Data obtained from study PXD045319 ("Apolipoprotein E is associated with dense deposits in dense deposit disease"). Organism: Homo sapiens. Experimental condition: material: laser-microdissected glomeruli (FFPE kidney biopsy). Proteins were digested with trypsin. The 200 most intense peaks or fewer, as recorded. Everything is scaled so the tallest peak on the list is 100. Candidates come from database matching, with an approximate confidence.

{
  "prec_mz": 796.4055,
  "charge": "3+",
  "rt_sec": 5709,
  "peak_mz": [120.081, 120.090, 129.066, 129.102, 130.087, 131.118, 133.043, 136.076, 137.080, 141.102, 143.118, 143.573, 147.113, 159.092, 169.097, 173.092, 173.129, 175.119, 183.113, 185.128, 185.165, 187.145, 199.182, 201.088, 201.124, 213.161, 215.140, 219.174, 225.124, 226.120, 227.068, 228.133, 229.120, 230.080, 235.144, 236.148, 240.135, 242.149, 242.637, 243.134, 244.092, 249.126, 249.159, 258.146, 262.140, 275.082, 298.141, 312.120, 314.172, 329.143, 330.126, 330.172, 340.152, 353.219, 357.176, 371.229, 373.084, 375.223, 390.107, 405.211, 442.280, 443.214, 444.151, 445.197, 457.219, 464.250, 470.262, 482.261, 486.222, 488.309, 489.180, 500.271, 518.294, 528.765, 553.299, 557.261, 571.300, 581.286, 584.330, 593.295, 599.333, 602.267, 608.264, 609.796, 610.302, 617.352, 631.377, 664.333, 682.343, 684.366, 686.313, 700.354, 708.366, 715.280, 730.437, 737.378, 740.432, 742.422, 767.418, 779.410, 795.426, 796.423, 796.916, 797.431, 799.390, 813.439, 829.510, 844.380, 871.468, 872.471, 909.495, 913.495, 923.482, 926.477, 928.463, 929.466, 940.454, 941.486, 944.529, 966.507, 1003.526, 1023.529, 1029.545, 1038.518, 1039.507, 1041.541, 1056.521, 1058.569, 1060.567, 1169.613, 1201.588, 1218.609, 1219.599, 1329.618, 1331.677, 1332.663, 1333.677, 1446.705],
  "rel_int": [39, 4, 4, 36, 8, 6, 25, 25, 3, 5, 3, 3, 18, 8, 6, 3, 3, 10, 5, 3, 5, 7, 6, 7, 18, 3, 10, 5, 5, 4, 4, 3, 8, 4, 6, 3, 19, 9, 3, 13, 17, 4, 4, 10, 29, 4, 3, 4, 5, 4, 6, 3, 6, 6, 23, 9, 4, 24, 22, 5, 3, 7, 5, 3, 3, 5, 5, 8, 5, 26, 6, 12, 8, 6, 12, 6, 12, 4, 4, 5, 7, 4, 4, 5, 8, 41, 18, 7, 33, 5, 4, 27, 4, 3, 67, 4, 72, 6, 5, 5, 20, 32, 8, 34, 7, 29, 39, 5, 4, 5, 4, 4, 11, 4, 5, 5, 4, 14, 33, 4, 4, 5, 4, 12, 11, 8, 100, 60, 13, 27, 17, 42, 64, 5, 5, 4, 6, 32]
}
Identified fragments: 147.113: y1, 262.140: y2, 375.223: y3, 488.309: y4, 617.352: y5, 730.437: y6, 829.510: y7, 944.529: y8, 1058.569: y9, 1218.609: y10, 609.796: y10++, 1331.677: y11, 1446.705: y12, 258.146: b2, 371.229: b3, 500.271: b4, 571.300: b5, 700.354: b6, 813.439: b7, 941.486: b8, 1056.521: b9, 528.765: b9++, 1169.613: b10, 1329.618: b11, 129.102: y1-H2O, 130.087: y1-NH3, 599.333: y5-H2O, 464.250: y8-NH3++, 1041.541: y9-NH3, 1201.588: y10-NH3, 240.135: b2-H2O, 353.219: b3-H2O, 482.261: b4-H2O, 553.299: b5-H2O, 682.343: b6-H2O, 923.482: b8-H2O, 1038.518: b9-H2O, 1039.507: b9-NH3, 913.495: a8, 173.092: int(EA-CO), 185.165: int(VL-CO), 201.088: int(EA), 201.124: int(DI-CO), 213.161: int(VL), 215.140: int(IE-CO), 225.124: int(IE-H2O), 229.120: int(DI), 242.149: int(LQ), 243.134: int(IE), 244.092: int(QD), 275.082: int(C(+57.02)N), 314.172: int(IEA), 329.143: int(NDV), 357.176: int(LQD), 390.107: int(C(+57.02)ND), 443.214: int(IEAE), 470.262: int(LQDI), 486.222: int(ELQD), 489.180: int(C(+57.02)NDV), 133.043: imm C(cam)
Top hit: EKIEAELQDIC(+57.02)NDVLELLDK, 0.99
Modifications: carbamidomethylation on C11 | Molecular formula: C102H171N25O38S | Mass error: +0.4 ppm | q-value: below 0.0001 | Protein match: 14-3-3 protein beta/alpha (YWHAB, P31946) | Position in protein: 86-105 | Species: Homo sapiens | Measured neutral mass: 2386.195 Da